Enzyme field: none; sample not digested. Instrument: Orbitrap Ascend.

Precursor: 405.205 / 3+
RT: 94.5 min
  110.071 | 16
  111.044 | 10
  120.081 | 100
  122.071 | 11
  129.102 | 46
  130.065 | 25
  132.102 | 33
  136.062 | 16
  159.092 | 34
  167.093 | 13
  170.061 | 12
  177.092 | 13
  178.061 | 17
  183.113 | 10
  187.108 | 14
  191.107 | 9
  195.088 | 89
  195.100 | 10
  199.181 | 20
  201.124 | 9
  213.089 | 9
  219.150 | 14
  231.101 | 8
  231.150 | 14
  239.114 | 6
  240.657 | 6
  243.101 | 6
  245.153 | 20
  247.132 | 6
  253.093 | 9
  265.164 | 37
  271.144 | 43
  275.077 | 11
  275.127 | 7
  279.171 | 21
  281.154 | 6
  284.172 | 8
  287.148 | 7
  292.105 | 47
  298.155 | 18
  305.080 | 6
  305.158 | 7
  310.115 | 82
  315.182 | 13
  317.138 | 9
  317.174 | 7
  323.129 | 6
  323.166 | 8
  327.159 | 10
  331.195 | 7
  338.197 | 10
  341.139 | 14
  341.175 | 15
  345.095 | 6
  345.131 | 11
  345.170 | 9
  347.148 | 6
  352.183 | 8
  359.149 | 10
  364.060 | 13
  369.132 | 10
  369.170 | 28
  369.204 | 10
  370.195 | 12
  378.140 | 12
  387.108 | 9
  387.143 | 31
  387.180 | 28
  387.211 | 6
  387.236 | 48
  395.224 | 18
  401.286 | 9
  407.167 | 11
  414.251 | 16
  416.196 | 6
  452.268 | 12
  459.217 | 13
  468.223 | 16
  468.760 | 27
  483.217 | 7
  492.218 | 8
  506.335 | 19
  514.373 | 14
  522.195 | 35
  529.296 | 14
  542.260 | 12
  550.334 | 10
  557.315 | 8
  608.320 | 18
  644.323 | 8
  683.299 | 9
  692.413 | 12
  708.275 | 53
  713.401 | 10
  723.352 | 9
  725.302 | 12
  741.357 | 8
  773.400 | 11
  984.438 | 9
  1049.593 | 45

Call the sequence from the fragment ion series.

Precursor m/z = 405.205, charge = 3+, neutral mass = 1212.593 Da.

The y series goes from the C-terminus, and its starting value is water plus a proton (19.018):
y1 132.102: +113.084 = L/I
y2 279.171: +147.069 = F
y4 506.335: +227.164 = a gap (could be K + V, in either order)
y5 692.413: +186.078 = W
From the last y ion to the intact peptide (MH+): 521.19 = a stretch of undetermined residues

b ions in order from the N-terminus, measured from a proton (1.007):
b2 195.088: +194.081 = a gap (could be G + H, in either order)
b3 310.115: +115.027 = D
b4 407.167: +97.052 = P
b5 522.195: +115.028 = D
b6 708.275: +186.080 = W

From these steps alone: [194.081 Da]DPDW[227.164 Da]FL. I and L are not distinguished.

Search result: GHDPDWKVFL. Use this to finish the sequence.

194.081 = GH (calculated 194.080)
227.164 = KV (calculated 227.163)
Whole peptide: calculated 1212.593 Da, measured 1212.593.

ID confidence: 99%
Fragment annotation: 120.081 is immonium F, 195.088 is b2, 310.115 is b3, 708.275 is b6, 292.105 is b3-H2O, 522.195 is b5, 159.092 is immonium W, 132.102 is y1, 279.171 is y2, 506.335 is y4, 414.251 is int WKV, 468.223 is b8^2+, 110.071 is immonium H, 459.217 is b8-H2O^2+, 167.093 is a2, 692.413 is y5, 407.167 is b4, 773.400 is int PDWKVF, 338.197 is y5-NH3^2+